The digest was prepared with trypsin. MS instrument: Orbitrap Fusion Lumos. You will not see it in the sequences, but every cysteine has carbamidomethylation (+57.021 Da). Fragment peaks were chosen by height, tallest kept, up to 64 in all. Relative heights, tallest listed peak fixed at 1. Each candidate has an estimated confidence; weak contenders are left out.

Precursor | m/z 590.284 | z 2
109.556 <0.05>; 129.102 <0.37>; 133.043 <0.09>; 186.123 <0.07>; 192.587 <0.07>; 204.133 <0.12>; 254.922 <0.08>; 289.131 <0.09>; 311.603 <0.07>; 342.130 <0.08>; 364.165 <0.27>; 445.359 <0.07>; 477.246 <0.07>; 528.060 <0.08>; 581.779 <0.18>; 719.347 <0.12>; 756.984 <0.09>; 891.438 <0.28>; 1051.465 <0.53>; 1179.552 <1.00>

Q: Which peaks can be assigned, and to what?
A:
ion	m/z
y1-H2O	129.102
immonium C(cam)	133.043
y2-H2O	186.123
y2	204.133
b2	289.131
y3	364.165
y4	477.246
y7	719.347
y9	891.438
y10	1051.465
prec	1179.552

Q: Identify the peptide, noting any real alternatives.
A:
1. KCATGNALCGK [99%]

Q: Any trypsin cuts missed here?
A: n = 1; after K1.